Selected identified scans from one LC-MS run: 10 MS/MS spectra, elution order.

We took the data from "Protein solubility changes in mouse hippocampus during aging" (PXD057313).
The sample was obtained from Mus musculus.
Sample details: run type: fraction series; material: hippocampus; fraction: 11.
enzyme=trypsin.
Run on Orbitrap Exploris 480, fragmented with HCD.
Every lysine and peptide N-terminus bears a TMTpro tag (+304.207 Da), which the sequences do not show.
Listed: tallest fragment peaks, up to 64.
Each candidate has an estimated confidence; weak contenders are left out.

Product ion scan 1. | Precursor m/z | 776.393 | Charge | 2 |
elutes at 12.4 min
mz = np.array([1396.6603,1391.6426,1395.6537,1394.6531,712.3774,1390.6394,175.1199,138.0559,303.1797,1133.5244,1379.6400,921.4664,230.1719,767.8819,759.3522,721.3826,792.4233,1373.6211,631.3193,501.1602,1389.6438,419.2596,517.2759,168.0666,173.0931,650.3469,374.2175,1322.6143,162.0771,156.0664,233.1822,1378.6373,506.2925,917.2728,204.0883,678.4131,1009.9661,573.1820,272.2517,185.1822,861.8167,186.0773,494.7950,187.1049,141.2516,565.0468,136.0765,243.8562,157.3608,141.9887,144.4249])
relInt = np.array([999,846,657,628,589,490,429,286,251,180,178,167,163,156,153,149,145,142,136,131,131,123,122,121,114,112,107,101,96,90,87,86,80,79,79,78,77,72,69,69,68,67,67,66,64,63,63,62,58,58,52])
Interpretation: NSGSAAEQEQAR (99%)
Fragment assignments: 175.1199 (y1), 374.2175 (y3), 419.2596 (b1), 506.2925 (b2), 631.3193 (y5), 650.3469 (b4), 721.3826 (b5), 767.8819 (parent-NH3++), 792.4233 (b6), 921.4664 (b7), 1133.5244 (y11)

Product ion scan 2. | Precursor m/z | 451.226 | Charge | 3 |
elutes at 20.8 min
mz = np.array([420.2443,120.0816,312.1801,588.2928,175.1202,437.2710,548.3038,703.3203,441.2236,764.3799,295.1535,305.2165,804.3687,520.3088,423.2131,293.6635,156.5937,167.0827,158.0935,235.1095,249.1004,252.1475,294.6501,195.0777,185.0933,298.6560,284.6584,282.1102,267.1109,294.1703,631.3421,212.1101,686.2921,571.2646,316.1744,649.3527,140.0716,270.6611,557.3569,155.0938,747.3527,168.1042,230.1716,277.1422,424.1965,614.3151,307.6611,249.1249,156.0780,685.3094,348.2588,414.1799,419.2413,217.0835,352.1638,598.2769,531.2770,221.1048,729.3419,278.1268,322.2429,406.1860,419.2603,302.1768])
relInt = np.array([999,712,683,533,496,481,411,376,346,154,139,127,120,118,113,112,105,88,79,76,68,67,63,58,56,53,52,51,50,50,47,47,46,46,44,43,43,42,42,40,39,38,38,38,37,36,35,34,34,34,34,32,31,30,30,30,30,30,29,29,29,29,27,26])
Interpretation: DQTDFEHR (99%)
Fragment assignments: 120.0816 (imm F), 156.5937 (y2++), 158.0935 (y1-NH3), 175.1202 (y1), 212.1101 (y3-H2O++), 217.0835 (int. TD), 235.1095 (y5+++), 249.1004 (int. EH-H2O), 267.1109 (int. EH), 294.1703 (y2-H2O), 294.6501 (y4++), 295.1535 (y2-NH3), 305.2165 (whole tag), 312.1801 (y2), 352.1638 (y5++), 414.1799 (int. FEH), 420.2443 (b1), 423.2131 (y3-H2O), 424.1965 (y3-NH3), 441.2236 (y3), 520.3088 (a2), 531.2770 (b2-NH3), 548.3038 (b2), 571.2646 (y4-NH3), 588.2928 (y4), 631.3421 (b3-H2O), 649.3527 (b3), 685.3094 (y5-H2O), 686.2921 (y5-NH3), 703.3203 (y5), 747.3527 (b4-NH3), 764.3799 (b4), 804.3687 (y6)

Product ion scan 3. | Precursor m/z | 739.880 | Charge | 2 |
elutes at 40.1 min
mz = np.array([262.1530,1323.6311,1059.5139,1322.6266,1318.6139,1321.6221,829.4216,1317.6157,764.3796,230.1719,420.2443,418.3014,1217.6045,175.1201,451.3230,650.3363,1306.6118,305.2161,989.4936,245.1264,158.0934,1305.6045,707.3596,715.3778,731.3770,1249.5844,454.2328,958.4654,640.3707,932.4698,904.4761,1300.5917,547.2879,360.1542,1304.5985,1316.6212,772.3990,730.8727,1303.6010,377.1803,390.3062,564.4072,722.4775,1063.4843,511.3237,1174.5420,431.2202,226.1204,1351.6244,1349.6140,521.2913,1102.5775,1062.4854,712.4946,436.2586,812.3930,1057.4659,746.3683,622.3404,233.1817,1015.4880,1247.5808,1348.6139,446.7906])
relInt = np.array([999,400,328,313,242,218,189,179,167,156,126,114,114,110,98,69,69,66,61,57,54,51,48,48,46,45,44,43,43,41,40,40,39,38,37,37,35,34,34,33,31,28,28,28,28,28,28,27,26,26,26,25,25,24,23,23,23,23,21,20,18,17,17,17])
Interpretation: DTEGGPAGLDSR (99%)
Fragment assignments: 158.0934 (y1-NH3), 175.1201 (y1), 226.1204 (int. GPA), 245.1264 (y2-NH3), 262.1530 (y2), 305.2161 (whole tag), 360.1542 (y3-NH3), 377.1803 (y3), 420.2443 (b1), 454.2328 (int. PAGLD), 521.2913 (b2), 547.2879 (y5), 622.3404 (a3), 650.3363 (b3), 707.3596 (b4), 715.3778 (y7), 730.8727 (parent-H2O++), 731.3770 (parent-H2O++ M+1), 746.3683 (b5-H2O), 764.3796 (b5), 772.3990 (y8), 812.3930 (y9-NH3), 829.4216 (y9), 904.4761 (a7), 932.4698 (b7), 958.4654 (y10), 989.4936 (b8), 1059.5139 (y11), 1102.5775 (b9), 1217.6045 (b10)

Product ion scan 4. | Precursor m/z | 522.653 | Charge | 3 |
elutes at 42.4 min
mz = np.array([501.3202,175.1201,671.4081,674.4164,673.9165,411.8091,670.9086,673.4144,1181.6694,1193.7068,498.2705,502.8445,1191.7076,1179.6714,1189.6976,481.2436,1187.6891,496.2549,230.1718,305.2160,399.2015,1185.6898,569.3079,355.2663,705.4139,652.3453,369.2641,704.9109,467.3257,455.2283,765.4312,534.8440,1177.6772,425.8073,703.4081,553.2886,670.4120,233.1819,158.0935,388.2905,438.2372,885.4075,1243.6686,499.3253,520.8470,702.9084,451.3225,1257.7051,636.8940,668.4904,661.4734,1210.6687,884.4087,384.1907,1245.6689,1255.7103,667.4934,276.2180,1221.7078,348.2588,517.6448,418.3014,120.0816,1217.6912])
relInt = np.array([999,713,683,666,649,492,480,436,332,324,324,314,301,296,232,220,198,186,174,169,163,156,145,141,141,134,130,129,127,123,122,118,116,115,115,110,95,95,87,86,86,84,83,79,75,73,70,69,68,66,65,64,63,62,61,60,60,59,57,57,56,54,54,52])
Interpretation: KIM[+15.9949]APPER (98%)
Fragment assignments: 158.0935 (y1-NH3), 175.1201 (y1), 305.2160 (whole tag), 369.2641 (b1++), 384.1907 (y3-NH3), 425.8073 (b2++), 481.2436 (y4-NH3), 498.2705 (y4), 499.3253 (b3++), 501.3202 (parent-CH4SO+++), 534.8440 (b4++), 569.3079 (y5), 652.3453 (y6-CH4SO), 765.4312 (y7-CH4SO)

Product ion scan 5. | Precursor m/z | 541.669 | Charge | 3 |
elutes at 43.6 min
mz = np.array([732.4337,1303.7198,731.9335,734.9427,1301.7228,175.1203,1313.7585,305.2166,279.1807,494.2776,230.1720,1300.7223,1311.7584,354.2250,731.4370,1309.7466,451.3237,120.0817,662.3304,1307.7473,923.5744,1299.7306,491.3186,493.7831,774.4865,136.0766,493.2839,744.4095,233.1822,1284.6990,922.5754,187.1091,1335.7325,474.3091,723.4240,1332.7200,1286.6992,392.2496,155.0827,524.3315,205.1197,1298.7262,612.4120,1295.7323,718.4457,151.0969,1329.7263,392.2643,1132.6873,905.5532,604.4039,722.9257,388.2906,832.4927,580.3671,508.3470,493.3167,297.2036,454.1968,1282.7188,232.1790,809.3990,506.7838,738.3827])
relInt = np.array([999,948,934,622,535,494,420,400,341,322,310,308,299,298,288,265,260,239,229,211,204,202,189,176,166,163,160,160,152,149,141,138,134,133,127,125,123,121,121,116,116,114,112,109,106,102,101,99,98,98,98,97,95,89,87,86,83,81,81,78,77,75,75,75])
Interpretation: SVLNNPSKR (90%)
Fragment assignments: 175.1203 (y1), 305.2166 (whole tag), 392.2496 (b1), 491.3186 (b2), 604.4039 (b3), 718.4457 (b4), 774.4865 (y4-NH3), 832.4927 (b5), 905.5532 (y5), 1132.6873 (y7)

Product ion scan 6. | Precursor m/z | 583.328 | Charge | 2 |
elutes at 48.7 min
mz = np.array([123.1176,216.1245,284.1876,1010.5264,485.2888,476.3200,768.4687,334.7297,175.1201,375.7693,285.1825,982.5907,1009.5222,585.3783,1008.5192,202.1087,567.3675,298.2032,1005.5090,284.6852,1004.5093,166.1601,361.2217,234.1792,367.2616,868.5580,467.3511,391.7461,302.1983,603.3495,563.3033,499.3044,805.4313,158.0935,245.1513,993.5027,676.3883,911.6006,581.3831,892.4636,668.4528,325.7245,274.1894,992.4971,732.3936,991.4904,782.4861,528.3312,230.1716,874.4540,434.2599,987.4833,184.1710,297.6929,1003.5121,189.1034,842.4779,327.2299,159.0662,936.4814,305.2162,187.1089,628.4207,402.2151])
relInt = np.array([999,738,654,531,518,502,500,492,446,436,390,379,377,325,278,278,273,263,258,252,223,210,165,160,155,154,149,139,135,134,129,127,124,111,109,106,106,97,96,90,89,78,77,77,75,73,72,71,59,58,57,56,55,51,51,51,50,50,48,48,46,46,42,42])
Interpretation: EELESVR (90%)
Fragment assignments: 158.0935 (y1-NH3), 175.1201 (y1), 274.1894 (y2), 305.2162 (whole tag), 361.2217 (y3), 434.2599 (b1), 563.3033 (b2), 603.3495 (y5), 676.3883 (b3), 732.3936 (y6), 805.4313 (b4), 874.4540 (b5-H2O), 892.4636 (b5)

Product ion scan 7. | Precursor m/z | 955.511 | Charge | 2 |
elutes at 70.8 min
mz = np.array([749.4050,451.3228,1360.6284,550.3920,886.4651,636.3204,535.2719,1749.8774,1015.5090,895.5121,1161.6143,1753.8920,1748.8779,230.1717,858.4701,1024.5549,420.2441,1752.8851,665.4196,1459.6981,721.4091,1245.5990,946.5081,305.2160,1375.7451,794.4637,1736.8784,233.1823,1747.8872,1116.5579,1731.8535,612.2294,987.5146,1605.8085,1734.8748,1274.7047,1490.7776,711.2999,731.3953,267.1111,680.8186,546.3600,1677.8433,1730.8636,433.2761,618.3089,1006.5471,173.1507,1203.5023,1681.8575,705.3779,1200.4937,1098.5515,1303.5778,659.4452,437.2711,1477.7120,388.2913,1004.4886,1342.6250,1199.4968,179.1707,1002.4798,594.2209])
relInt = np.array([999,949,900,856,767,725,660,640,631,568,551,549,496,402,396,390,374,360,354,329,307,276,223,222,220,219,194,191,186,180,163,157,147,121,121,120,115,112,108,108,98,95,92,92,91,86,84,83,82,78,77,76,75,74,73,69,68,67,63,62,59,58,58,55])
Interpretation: DDTLHETEDVK (99%)
Fragment assignments: 267.1111 (int. HE), 305.2160 (whole tag), 420.2441 (b1), 451.3228 (y1), 535.2719 (b2), 550.3920 (y2), 618.3089 (b3-H2O), 636.3204 (b3), 665.4196 (y3), 680.8186 (b9++), 721.4091 (a4), 731.3953 (b4-H2O), 749.4050 (b4), 794.4637 (y4), 858.4701 (a5), 886.4651 (b5), 895.5121 (y5), 946.5081 (parent-H2O++), 987.5146 (a6), 1006.5471 (y6-H2O), 1015.5090 (b6), 1024.5549 (y6), 1098.5515 (b7-H2O), 1116.5579 (b7), 1161.6143 (y7), 1245.5990 (b8), 1274.7047 (y8), 1342.6250 (b9-H2O), 1360.6284 (b9), 1375.7451 (y9), 1459.6981 (b10), 1490.7776 (y10)

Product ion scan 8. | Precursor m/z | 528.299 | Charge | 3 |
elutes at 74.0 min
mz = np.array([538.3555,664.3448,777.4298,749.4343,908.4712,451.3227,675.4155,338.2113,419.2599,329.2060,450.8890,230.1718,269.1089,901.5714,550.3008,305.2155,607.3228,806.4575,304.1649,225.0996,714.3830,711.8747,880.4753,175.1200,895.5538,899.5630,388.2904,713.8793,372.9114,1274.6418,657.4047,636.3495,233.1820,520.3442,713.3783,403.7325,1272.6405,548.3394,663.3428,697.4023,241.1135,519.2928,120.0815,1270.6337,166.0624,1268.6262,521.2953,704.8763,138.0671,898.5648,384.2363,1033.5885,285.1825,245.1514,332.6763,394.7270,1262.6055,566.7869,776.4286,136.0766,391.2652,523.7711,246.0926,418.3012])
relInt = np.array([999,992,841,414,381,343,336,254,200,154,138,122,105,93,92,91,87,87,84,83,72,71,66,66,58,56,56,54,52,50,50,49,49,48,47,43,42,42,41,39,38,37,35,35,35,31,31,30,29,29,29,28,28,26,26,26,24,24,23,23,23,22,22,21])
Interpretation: NMGGLMHSK (99%)
Fragment assignments: 225.0996 (int. HS), 241.1135 (int. MH-CO), 246.0926 (int. MGG), 269.1089 (int. MH), 305.2155 (whole tag), 329.2060 (y3-H2O++), 338.2113 (y3++), 391.2652 (a1), 394.7270 (y4-H2O++), 403.7325 (y4++), 419.2599 (b1), 451.3227 (y1), 520.3442 (y2-H2O), 538.3555 (y2), 550.3008 (b2), 566.7869 (b8++), 607.3228 (b3), 636.3495 (a4), 657.4047 (y3-H2O), 664.3448 (b4), 675.4155 (y3), 749.4343 (a5), 777.4298 (b5), 806.4575 (y4), 880.4753 (a6), 908.4712 (b6), 1033.5885 (y7)

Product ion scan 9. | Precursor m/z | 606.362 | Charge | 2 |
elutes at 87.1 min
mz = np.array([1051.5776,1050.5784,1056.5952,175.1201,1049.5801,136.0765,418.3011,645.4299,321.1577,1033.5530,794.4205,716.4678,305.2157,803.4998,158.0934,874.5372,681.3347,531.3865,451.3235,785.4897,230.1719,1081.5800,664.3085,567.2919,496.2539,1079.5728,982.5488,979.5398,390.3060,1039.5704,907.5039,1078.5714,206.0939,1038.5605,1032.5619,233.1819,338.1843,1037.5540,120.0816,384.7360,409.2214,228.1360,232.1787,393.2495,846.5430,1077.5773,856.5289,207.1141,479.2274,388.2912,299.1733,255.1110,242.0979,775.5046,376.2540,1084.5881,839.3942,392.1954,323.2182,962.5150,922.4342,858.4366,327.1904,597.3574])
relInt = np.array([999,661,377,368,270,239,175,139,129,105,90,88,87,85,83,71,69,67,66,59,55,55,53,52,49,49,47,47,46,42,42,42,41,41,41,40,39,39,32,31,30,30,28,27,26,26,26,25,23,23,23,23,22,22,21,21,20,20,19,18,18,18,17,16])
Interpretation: LLNASAYR (99%)
Fragment assignments: 136.0765 (imm Y), 158.0934 (y1-NH3), 175.1201 (y1), 299.1733 (int. LNA), 305.2157 (whole tag), 321.1577 (y2-NH3), 338.1843 (y2), 390.3060 (a1), 392.1954 (y3-NH3), 409.2214 (y3), 418.3011 (b1), 479.2274 (y4-NH3), 496.2539 (y4), 531.3865 (b2), 567.2919 (y5), 597.3574 (parent-H2O++), 645.4299 (b3), 664.3085 (y6-NH3), 681.3347 (y6), 716.4678 (b4), 775.5046 (a5), 785.4897 (b5-H2O), 794.4205 (y7), 803.4998 (b5), 846.5430 (a6), 856.5289 (b6-H2O), 874.5372 (b6)

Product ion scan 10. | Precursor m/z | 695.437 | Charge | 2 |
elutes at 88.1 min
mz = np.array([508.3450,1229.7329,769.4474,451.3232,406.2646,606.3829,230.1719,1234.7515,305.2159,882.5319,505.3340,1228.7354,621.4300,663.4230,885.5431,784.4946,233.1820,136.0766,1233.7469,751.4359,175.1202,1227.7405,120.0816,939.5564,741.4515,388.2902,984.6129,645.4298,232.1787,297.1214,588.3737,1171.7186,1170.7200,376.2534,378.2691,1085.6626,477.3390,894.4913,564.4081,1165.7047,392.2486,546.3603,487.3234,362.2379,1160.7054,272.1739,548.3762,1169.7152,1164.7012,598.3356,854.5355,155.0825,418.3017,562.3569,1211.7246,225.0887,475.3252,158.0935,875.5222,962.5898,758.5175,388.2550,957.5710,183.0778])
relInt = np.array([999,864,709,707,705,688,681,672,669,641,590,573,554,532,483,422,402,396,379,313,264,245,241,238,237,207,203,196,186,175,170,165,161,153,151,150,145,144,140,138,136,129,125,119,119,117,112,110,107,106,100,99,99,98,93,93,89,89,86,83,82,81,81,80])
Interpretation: TVTYLGK (99%)
Fragment assignments: 136.0766 (imm Y), 305.2159 (whole tag), 378.2691 (a1), 406.2646 (b1), 451.3232 (y1), 477.3390 (a2), 487.3234 (b2-H2O), 505.3340 (b2), 508.3450 (y2), 588.3737 (b3-H2O), 606.3829 (b3), 621.4300 (y3), 741.4515 (a4), 751.4359 (b4-H2O), 769.4474 (b4), 784.4946 (y4), 854.5355 (a5), 882.5319 (b5), 885.5431 (y5), 939.5564 (b6), 984.6129 (y6)